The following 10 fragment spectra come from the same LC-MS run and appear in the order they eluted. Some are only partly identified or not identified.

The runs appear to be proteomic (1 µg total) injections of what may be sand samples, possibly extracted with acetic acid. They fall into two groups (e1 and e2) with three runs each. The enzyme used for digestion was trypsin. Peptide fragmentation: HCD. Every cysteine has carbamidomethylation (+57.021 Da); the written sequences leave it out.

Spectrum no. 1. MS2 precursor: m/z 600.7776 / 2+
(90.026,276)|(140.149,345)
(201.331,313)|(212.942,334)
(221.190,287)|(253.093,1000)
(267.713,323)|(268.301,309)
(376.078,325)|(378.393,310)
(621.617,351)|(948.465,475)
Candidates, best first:
- HDSDEEIVTR - weak, 60%
Peak labels: 253.093 [b2]; 948.465 [y8]

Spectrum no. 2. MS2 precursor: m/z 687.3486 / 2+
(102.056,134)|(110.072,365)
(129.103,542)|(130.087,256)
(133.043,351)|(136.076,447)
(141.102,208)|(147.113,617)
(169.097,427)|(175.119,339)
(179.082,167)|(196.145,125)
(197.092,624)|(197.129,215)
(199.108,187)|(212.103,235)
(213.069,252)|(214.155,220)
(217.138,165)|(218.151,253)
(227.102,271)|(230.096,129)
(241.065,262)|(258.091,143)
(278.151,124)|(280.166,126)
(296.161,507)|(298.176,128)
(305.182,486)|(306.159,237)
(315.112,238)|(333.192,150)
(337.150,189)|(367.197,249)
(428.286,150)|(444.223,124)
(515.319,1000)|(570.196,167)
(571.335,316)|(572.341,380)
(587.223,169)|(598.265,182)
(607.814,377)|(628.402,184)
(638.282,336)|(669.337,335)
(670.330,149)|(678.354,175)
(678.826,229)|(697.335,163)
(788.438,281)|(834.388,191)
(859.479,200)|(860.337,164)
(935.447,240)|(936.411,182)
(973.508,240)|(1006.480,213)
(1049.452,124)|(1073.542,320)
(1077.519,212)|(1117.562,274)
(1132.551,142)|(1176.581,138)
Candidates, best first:
- AGTAPAMVDVQTGR - weak, 60%
Peak labels: 175.119 [y1]; 212.103 [b3-H2O]; 333.192 [y3]; 444.223 [y4-NH3]; 678.354 [parent-H2O²⁺]; 678.826 [parent-NH3²⁺]; 1073.542 [y10]

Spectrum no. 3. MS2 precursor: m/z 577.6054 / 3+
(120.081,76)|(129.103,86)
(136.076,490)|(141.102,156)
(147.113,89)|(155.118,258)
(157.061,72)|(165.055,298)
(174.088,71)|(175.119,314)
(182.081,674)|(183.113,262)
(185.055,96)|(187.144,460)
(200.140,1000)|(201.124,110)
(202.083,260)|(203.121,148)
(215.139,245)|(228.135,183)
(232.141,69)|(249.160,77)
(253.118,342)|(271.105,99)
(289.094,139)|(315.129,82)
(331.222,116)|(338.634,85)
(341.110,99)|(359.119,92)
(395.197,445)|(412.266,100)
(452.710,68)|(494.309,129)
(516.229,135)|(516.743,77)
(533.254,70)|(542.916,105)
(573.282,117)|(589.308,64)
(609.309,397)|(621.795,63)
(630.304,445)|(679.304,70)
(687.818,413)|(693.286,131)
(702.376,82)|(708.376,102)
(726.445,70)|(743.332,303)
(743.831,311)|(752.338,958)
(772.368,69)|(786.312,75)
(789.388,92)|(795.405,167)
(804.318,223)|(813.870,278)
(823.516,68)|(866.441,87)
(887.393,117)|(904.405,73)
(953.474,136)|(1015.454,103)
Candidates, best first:
- NIEDNLQDAEEERR - very strong, 99%
Elemental formula: C68H111N23O30
Peak labels: 175.119 [y1]; 200.140 [a2]; 228.135 [b2]; 315.129 [int. QDA]; 331.222 [y2]; 341.110 [int. EDN-H2O]; 359.119 [int. EDN]; 395.197 [y6²⁺]; 452.710 [y7²⁺]; 516.743 [y8²⁺]; 573.282 [y9²⁺]; 589.308 [y4]; 621.795 [y10-NH3²⁺]; 630.304 [y10²⁺]; 679.304 [y11-NH3²⁺]; 687.818 [y11²⁺]; 743.332 [y12-H2O²⁺]; 743.831 [y12-NH3²⁺]; 752.338 [y12²⁺]; 772.368 [y6-NH3]; 789.388 [y6]; 887.393 [y7-NH3]; 1015.454 [y8-NH3]

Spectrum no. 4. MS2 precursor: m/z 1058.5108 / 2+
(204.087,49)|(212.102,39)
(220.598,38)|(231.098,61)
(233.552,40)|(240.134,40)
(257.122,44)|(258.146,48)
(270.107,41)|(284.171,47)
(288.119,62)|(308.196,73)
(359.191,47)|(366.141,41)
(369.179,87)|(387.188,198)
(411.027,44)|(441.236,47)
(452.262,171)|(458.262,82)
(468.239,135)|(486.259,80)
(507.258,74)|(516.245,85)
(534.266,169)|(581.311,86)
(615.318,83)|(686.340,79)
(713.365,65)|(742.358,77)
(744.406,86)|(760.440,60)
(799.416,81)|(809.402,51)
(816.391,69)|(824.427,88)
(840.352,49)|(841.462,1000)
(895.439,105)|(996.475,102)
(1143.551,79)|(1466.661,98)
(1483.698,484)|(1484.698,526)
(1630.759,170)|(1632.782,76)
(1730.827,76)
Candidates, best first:
- VGTEVFPNEFTSGNGQPAHK - strong, 90%
Elemental formula: C93H138N26O31
Peak labels: 240.134 [b3-H2O]; 258.146 [b3]; 270.107 [int. GTE-H2O]; 284.171 [y2]; 288.119 [int. GTE]; 359.191 [a4]; 369.179 [b4-H2O]; 387.188 [b4]; 452.262 [y4]; 458.262 [a5]; 468.239 [b5-H2O]; 486.259 [b5]; 615.318 [b6-H2O]; 742.358 [y14²⁺]; 895.439 [y9]; 996.475 [y10]; 1143.551 [y11]; 1466.661 [y14-NH3]; 1483.698 [y14]; 1484.698 [y14 M+1]; 1630.759 [y15]

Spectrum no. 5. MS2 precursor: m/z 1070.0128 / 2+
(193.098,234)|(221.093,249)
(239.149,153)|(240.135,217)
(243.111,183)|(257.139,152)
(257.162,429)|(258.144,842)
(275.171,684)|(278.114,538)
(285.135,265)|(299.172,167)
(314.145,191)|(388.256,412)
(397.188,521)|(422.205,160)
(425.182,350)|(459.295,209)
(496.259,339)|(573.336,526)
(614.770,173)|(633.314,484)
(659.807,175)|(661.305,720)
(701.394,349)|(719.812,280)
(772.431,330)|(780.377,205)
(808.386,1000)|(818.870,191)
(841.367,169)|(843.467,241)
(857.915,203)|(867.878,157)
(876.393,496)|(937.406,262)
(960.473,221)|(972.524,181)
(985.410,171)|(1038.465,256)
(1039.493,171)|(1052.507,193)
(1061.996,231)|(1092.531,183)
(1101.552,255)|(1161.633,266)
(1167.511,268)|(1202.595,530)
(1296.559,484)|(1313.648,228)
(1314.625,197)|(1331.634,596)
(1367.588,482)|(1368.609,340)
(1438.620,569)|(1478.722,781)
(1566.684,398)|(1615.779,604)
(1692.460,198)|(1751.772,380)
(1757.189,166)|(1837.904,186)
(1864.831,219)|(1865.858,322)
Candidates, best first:
- GYGFVHFETEEAAQNAIQK - very strong, 99%
Elemental formula: C96H139N25O31
Peak labels: 193.098 [a2]; 221.093 [b2]; 243.111 [int. QN]; 257.139 [int. HF-CO]; 257.162 [y2-H2O]; 258.144 [y2-NH3]; 275.171 [y2]; 278.114 [b3]; 285.135 [int. HF]; 299.172 [int. NAI]; 314.145 [int. AQN]; 388.256 [y3]; 397.188 [a4]; 425.182 [b4]; 459.295 [y4]; 573.336 [y5]; 633.314 [a6]; 661.305 [b6]; 701.394 [y6]; 719.812 [b13²⁺]; 772.431 [y7]; 780.377 [a7]; 808.386 [b7]; 843.467 [y8]; 857.915 [y15²⁺]; 867.878 [b16-NH3²⁺]; 876.393 [b16²⁺]; 937.406 [b8]; 972.524 [y9]; 1038.465 [b9]; 1101.552 [y10]; 1167.511 [b10]; 1202.595 [y11]; 1296.559 [b11]; 1313.648 [y12-H2O]; 1314.625 [y12-NH3]; 1331.634 [y12]; 1367.588 [b12]; 1438.620 [b13]; 1478.722 [y13]; 1566.684 [b14]; 1615.779 [y14]; 1751.772 [b16]; 1864.831 [b17]

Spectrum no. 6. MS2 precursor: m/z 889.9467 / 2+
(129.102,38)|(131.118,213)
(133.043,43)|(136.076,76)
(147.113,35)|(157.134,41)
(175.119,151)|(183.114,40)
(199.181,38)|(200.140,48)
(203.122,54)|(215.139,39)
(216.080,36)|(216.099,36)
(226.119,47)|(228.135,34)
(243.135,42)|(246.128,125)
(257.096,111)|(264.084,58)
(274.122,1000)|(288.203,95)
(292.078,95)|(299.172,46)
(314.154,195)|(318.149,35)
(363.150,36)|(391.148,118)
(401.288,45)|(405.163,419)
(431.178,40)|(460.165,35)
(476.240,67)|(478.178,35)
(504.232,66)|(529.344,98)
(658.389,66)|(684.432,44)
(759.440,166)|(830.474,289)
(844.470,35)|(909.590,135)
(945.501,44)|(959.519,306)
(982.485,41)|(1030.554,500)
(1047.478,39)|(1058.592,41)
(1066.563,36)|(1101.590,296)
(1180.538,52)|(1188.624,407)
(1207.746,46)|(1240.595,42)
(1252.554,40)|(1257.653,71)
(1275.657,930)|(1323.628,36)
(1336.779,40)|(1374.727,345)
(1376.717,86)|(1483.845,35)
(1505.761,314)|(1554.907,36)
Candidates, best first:
- LCMVSSAAEATEQILR - very strong, 99%
Elemental formula: C73H127N21O26S2
Peak labels: 133.043 [immonium C(cam)]; 175.119 [y1]; 246.128 [a2]; 264.084 [int. CM-CO]; 274.122 [b2]; 288.203 [y2]; 292.078 [int. CM]; 318.149 [int. MVS]; 391.148 [int. CMV]; 401.288 [y3]; 405.163 [b3]; 431.178 [int. EATE]; 476.240 [a4]; 478.178 [int. CMVS]; 504.232 [b4]; 529.344 [y4]; 658.389 [y5]; 759.440 [y6]; 830.474 [y7]; 959.519 [y8]; 1030.554 [y9]; 1101.590 [y10]; 1188.624 [y11]; 1257.653 [y12-H2O]; 1275.657 [y12]; 1374.727 [y13]; 1505.761 [y14]

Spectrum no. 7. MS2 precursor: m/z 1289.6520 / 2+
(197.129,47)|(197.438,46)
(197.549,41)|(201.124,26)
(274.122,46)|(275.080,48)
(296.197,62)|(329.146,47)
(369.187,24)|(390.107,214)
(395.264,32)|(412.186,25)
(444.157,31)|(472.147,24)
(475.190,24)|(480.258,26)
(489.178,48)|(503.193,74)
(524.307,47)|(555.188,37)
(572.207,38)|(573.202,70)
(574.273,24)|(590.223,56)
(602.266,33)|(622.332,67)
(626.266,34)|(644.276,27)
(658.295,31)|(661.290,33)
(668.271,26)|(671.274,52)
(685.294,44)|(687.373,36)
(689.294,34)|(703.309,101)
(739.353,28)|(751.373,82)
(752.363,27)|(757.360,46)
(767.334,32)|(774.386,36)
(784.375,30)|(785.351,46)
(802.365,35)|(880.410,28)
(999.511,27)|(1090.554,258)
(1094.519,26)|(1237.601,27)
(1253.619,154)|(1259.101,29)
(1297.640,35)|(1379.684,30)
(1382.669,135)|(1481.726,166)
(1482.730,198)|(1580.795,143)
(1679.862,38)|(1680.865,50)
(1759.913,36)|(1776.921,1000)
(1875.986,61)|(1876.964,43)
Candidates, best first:
- LSLCNDVPVVVEYPIEENGYLR - very strong, 99%
Elemental formula: C115H180N28O37S
Peak labels: 197.129 [int. VP]; 201.124 [b2]; 274.122 [int. LC]; 275.080 [int. CN]; 296.197 [b3-H2O]; 329.146 [int. NDV]; 390.107 [int. CND]; 395.264 [int. VPVV]; 489.178 [int. CNDV]; 503.193 [int. LCND]; 524.307 [int. PVVVE]; 622.332 [y5]; 685.294 [b6-H2O]; 687.373 [int. PVVVEY]; 703.309 [b6]; 751.373 [y6]; 784.375 [b7-H2O]; 785.351 [b7-NH3]; 880.410 [y7]; 1090.554 [y9]; 1253.619 [y10]; 1382.669 [y11]; 1481.726 [y12]; 1482.730 [y12 M+1]; 1580.795 [y13]; 1679.862 [y14]; 1680.865 [b15-H2O]; 1776.921 [y15]; 1875.986 [y16]

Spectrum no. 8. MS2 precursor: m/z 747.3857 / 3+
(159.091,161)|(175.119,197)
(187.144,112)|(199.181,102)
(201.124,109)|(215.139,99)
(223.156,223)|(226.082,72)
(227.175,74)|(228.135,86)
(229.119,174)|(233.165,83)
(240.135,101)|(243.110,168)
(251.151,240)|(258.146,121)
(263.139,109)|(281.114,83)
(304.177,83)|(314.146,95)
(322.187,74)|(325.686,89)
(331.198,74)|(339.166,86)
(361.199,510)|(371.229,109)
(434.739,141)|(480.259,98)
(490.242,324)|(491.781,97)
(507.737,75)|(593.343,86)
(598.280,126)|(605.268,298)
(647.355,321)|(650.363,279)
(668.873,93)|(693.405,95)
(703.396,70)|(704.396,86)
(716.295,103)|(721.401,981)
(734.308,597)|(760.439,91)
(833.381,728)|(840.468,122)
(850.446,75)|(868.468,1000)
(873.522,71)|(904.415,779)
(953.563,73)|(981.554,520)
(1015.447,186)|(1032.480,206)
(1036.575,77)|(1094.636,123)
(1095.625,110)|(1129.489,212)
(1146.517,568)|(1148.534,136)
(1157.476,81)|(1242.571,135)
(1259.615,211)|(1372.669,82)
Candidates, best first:
- HIATGLGAFLLNQAVEDEWR - very strong, 99%
Elemental formula: C101H154N28O30
Peak labels: 159.091 [immonium W]; 175.119 [y1]; 199.181 [int. LL-CO]; 201.124 [int. VE-CO]; 223.156 [a2]; 227.175 [int. LL]; 228.135 [int. LN]; 229.119 [int. VE]; 243.110 [int. NQ]; 251.151 [b2]; 304.177 [b3-H2O]; 314.146 [int. NQA]; 322.187 [b3]; 325.686 [b7²⁺]; 361.199 [y2]; 434.739 [b9²⁺]; 480.259 [b5]; 490.242 [y3]; 507.737 [y8-H2O²⁺]; 593.343 [b6]; 605.268 [y4]; 650.363 [b7]; 668.873 [b13²⁺]; 693.405 [a8]; 703.396 [b8-H2O]; 704.396 [b14²⁺]; 716.295 [y5-H2O]; 721.401 [b8]; 734.308 [y5]; 833.381 [y6]; 868.468 [b9]; 904.415 [y7]; 953.563 [a10]; 981.554 [b10]; 1015.447 [y8-NH3]; 1032.480 [y8]; 1094.636 [b11]; 1129.489 [y9-NH3]; 1146.517 [y9]; 1242.571 [y10-NH3]; 1259.615 [y10]

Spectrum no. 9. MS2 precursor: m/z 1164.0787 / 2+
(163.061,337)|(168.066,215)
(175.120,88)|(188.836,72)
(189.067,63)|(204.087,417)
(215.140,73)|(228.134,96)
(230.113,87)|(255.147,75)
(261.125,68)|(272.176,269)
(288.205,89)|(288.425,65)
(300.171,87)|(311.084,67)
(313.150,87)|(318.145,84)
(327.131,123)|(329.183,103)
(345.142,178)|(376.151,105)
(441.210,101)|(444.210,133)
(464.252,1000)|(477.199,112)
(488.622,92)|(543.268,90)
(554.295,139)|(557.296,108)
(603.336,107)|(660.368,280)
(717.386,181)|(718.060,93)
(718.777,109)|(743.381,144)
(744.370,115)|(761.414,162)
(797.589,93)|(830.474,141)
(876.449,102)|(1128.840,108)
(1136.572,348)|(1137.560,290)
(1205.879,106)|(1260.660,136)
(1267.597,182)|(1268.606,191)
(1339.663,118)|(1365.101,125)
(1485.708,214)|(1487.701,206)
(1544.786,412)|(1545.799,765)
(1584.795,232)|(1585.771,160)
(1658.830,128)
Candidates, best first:
- WIDTQVVFAMPYDTPVPGYK - strong, 90%
Elemental formula: C111H159N23O30S
Peak labels: 272.176 [a2]; 300.171 [b2]; 318.145 [int. PGY]; 327.131 [int. DTQ-H2O]; 329.183 [int. TQV]; 345.142 [int. DTQ]; 376.151 [int. PYD]; 444.210 [int. DTQV]; 464.252 [y4]; 477.199 [int. PYDT]; 660.368 [y6]; 743.381 [b6]; 761.414 [y7]; 876.449 [y8]; 1136.572 [y10]; 1267.597 [y11]; 1268.606 [y11 M+1]; 1485.708 [y13]; 1584.795 [y14]

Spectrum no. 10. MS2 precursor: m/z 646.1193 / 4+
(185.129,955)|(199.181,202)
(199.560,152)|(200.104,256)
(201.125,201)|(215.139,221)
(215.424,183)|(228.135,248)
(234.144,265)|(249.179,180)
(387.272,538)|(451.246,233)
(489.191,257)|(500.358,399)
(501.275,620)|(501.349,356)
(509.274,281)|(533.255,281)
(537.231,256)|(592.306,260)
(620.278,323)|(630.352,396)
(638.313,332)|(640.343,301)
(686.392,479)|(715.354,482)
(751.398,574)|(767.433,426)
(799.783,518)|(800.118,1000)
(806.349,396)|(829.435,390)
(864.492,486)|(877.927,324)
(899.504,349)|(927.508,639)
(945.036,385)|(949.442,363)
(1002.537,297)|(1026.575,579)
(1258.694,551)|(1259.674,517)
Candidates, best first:
- AIAQFRPDLVVITGVHLLEFQSK - strong, 90%
Elemental formula: C120H193N31O32
Peak labels: 185.129 [b2]; 234.144 [y2]; 501.275 [y8²⁺]; 509.274 [y4]; 638.313 [y5]; 686.392 [y12²⁺]; 751.398 [y6]; 767.433 [b7-NH3]; 799.783 [y21³⁺]; 800.118 [y21³⁺ M+1]; 864.492 [y7]; 899.504 [y16²⁺]; 1258.694 [y11]